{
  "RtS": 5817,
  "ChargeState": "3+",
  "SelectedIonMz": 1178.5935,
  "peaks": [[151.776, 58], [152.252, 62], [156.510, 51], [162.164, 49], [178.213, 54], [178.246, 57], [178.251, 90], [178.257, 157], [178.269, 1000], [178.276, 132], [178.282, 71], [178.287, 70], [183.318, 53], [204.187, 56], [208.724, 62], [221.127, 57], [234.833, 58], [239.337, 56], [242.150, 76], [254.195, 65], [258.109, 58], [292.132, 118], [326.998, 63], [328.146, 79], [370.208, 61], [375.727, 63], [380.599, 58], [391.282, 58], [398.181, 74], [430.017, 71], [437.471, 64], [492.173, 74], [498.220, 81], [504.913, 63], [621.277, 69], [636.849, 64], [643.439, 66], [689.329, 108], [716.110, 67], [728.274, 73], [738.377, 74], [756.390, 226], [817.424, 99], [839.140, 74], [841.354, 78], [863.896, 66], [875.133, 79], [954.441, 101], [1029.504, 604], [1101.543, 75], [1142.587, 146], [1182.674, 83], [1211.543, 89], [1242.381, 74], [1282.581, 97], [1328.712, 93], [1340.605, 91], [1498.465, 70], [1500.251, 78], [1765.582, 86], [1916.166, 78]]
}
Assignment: IQQDTGIPEEDQELLQEAGLALIPDKPATQC[+57.0215]I
Estimated confidence: very likely
Modified residues: carbamidomethylation on C31
Mass error: -0.6 ppm
Peptide ends: one end was not made by the enzyme
Stretches of unproven order: I1-Q2, D4-I7, P8-L22, P24-D25, P27-Q30, C31-I32
Assignments:
  242.15 b2
  258.11 int(EAG)
  292.13 y2
  370.21 b3
  689.33 y6
  728.27 int(PEEDQE)
  738.38 b7-H2O
  756.39 b7
  817.42 y7
  1029.50 y9
  1142.59 y10

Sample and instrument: Derived from Homo sapiens. Recorded for this sample: material: recombinant IKKbeta with IkBalpha peptide. The proteins had been digested by trypsin. The data come from Orbitrap Fusion Lumos.